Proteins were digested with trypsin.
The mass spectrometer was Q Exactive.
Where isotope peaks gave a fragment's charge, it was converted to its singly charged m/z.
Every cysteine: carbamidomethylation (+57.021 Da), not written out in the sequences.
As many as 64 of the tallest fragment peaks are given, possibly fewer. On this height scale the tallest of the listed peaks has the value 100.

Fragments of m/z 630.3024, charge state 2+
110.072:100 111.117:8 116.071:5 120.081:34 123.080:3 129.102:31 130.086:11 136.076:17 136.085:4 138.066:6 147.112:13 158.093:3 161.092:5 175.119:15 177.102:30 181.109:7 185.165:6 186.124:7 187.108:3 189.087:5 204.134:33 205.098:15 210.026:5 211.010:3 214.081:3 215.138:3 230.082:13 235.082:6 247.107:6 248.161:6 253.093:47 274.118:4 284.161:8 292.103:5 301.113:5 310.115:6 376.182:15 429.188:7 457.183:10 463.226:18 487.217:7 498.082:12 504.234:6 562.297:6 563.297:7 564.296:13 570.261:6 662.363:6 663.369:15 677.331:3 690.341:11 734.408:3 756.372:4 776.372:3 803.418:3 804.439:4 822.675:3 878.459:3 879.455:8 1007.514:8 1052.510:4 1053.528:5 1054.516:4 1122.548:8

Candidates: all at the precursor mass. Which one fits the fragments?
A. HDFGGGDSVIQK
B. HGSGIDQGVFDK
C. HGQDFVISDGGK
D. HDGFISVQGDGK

Answer: D

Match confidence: near certain
Marked peaks:
m/z 147.11: y1
m/z 204.13: y2
m/z 376.18: y4
m/z 504.23: y5
m/z 690.34: y7
m/z 803.42: y8
m/z 1007.51: y10
m/z 1122.55: y11
m/z 253.09: b2
m/z 310.12: b3
m/z 457.18: b4
m/z 570.26: b5
m/z 756.37: b7
m/z 129.10: y1-18
m/z 130.09: y1-17
m/z 186.12: y2-18
m/z 187.11: y2-17
m/z 487.22: y5-17
m/z 235.08: b2-18
m/z 292.10: b3-18
m/z 429.19: a4
m/z 177.10: internal-GF-28
m/z 205.10: internal-GF
m/z 301.11: internal-QGD
m/z 110.07: immonium H
m/z 120.08: immonium F